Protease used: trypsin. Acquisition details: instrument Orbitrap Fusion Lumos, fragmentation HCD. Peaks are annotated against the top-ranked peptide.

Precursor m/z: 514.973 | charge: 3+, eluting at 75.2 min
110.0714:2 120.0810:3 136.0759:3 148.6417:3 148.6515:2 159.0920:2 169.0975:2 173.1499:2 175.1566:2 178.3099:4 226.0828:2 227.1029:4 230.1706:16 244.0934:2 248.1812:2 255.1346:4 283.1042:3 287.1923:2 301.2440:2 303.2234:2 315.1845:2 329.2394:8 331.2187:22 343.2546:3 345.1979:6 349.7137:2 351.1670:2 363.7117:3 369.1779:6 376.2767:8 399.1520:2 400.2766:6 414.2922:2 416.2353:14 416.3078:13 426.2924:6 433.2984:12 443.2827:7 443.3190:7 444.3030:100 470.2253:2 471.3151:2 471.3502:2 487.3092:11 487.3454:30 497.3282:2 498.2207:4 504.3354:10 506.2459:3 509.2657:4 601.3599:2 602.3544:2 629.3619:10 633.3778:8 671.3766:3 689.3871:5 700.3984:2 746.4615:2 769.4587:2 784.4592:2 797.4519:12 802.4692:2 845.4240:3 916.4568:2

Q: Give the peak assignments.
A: intact tag (230.1706) | y2 (433.2984) | b5 (797.4519) | y3-NH3 (487.3092) | b3 (629.3619) | y3 (504.3354) | y1 (376.2767) | y4 (633.3778) | b2 (443.2827) | imm. W (159.0920) | a5 (769.4587) | y5 (746.4615)

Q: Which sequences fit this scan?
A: [TMT6plex]-NVWPAIEAGK[TMT6plex] (95%)

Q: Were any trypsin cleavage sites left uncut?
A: It has none.

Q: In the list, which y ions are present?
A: y1, y2, y3, y4 and y5.

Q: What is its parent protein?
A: Aspergillus nuclease S1 (AT9943_LOCUS16265, A0A7G2EZ87), residues 249 to 258; the same sequence is also encoded elsewhere (other genes: 2).

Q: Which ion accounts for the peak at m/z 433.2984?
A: The ion y2 accounts for m/z 433.2984: the last 2 residues (GK), charge 1+.